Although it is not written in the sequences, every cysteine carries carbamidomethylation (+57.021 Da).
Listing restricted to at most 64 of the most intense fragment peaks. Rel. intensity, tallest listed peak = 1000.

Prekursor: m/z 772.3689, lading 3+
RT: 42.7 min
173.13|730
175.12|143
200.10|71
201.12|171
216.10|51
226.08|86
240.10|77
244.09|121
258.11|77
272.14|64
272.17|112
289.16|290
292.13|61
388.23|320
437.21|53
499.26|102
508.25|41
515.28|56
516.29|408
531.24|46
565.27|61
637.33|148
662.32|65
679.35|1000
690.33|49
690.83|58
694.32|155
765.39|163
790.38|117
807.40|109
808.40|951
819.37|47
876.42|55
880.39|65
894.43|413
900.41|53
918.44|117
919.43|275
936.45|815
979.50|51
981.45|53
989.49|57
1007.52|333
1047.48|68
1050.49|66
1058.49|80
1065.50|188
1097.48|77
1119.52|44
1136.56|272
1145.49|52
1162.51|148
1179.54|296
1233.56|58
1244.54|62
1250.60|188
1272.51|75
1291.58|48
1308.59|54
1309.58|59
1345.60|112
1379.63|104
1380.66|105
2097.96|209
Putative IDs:
- SLGELHQELENEQEYQVNR (confidence 0.99)
Precursor error: +1.0 ppm; Bonds covered: 14 of 18; From protein: Uncharacterized protein (SMACR_03783, A0A8S8ZGV5); Protein positions: 142-160; Residues the ladder does not order: S1-L2, G3-H6
Annotation: 175.12 = y1+, 289.16 = y2+, 388.23 = y3+, 516.29 = y4+, 679.35 = y5+, 808.40 = y6+, 936.45 = y7+, 1065.50 = y8+, 1179.54 = y9+, 1308.59 = y10+, 201.12 = b2+, 637.33 = b6+, 765.39 = b7+, 894.43 = b8+, 1007.52 = b9+, 1136.56 = b10+, 1250.60 = b11+, 1379.63 = b12+, 690.33 = b12++, 900.41 = b15++, 272.14 = y2-NH3+, 499.26 = y4-NH3+, 662.32 = y5-NH3+, 790.38 = y6-H2O+, 918.44 = y7-H2O+, 919.43 = y7-NH3+, 1047.48 = y8-H2O+, 1162.51 = y9-NH3+, 2097.96 = y17-NH3+, 876.42 = b8-H2O+, 989.49 = b9-H2O+, 1119.52 = b10-NH3+, 1233.56 = b11-NH3+, 173.13 = a2+, 216.10 = internal EN-CO, 226.08 = internal EN-H2O, 240.10 = internal QE-H2O, 244.09 = internal EN, 258.11 = internal QE, 292.13 = internal YQ, 437.21 = internal GELH, 508.25 = internal ELHQ

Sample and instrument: organism=Sordaria macrospora. Sample conditions: strain: R19027 (wild type); genotype: wild type; genome: PRJNA391581; material: mycelium; time: 7 days; medium: BMM liquid medium; method: trypsin digestion, pH 8. Enzyme used for proteolysis: trypsin.